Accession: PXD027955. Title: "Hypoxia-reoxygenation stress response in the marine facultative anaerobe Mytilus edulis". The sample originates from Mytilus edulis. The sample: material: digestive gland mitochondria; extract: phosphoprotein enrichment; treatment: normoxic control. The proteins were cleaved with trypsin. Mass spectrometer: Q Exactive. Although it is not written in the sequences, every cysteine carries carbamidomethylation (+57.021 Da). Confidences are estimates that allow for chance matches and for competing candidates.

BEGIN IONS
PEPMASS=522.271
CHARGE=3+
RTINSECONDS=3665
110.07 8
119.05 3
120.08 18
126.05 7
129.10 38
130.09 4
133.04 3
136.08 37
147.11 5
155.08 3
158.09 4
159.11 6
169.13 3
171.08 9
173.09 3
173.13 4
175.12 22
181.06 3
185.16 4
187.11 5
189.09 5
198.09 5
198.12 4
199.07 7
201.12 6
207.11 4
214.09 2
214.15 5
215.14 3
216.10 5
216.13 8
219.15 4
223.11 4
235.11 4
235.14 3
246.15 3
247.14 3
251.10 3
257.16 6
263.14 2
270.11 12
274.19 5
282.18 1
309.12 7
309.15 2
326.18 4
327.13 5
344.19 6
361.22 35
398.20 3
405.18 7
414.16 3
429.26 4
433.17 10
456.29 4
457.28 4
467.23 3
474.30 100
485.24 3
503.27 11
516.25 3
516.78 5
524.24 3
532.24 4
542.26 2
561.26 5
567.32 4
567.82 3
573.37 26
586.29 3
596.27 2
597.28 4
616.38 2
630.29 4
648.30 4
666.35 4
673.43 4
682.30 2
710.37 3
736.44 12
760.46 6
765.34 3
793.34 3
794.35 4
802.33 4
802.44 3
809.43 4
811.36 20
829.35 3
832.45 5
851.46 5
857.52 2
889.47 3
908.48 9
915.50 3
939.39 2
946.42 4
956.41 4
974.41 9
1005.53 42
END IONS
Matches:
#1 ESQSKPGDYVLSVR (0.99)
Modifications: none; Elemental formula: C67H109N19O24; Matched intensity: 63%; Bonds covered: 10 of 13; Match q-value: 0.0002; From protein: Tyrosine-protein phosphatase non-receptor type (MEDL_4107, A0A8S3PZ24); Residues: 161-174; Species: Mytilus edulis; Stretches of unproven order: E1-S4
Fragment assignments:
mz,ion
175.12,y1
274.19,y2
361.22,y3
474.30,y4
573.37,y5
736.44,y6
851.46,y7
908.48,y8
1005.53,y9
503.27,y9^2+
567.32,y10^2+
158.09,y1-17
257.16,y2-17
344.19,y3-17
456.29,y4-18
457.28,y4-17
666.35,y12-17^2+
199.07,b2-18
327.13,b3-18
414.16,b4-18
542.26,b5-18
811.36,b8-18
974.41,b9-18
189.09,a2
155.08,internal-PG
159.11,internal-SV-28
173.13,internal-LS-28
187.11,internal-SV
198.09,internal-SQ-18
198.12,internal-SK-18
201.12,internal-LS
216.10,internal-SQ
216.13,internal-SK
235.14,internal-YV-28
263.14,internal-YV
270.11,internal-PGD
398.20,internal-KPGD
433.17,internal-PGDY
532.24,internal-PGDYV
136.08,immonium Y